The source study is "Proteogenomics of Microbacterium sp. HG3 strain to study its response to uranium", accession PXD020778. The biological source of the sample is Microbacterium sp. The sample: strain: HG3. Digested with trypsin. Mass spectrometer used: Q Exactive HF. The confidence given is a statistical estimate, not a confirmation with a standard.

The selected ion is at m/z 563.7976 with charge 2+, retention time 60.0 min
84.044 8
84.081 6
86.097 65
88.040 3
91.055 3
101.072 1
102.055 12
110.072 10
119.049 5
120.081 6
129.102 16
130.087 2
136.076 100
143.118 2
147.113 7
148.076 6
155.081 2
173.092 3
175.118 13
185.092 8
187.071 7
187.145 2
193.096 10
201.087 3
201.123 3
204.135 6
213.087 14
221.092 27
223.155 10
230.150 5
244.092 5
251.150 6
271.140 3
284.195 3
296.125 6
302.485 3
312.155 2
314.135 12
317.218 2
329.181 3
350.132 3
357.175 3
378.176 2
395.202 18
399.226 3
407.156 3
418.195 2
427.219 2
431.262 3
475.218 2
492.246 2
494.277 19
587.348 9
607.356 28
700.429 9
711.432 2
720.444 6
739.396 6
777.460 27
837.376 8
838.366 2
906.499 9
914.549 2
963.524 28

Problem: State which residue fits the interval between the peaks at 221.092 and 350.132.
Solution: The difference is 129.040, which corresponds to glutamate (E), residue mass 129.043.

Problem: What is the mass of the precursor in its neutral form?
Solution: 1125.581 Da, calculated as (m/z − 1.00728) × 2.

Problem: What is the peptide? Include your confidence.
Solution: YGEGLLVGYR - firm

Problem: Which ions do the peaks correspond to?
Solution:
mz,ion
136.076,Y immonium
86.097,L/I immonium
607.356,y5
963.524,y9
777.460,y7
221.092,b2
395.202,y3
175.118,y1
102.055,E immonium
193.096,a2
906.499,y8
84.044,E-H2O immonium
187.071,int. GE
720.444,y6
244.092,int. GEG
357.175,int. GEGL
407.156,b4
350.132,b3
284.195,int. GLL
378.176,y3-NH3

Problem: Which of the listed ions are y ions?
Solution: y1, y3, y5, y6, y7, y8 and y9.

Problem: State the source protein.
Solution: Glycoside hydrolase family 3 C-terminal domain-containing protein (NMQ05_02975, A0ACD4B7R6, Microbacterium maritypicum), residues 523 to 532; the same sequence is also encoded elsewhere (other genes: 3).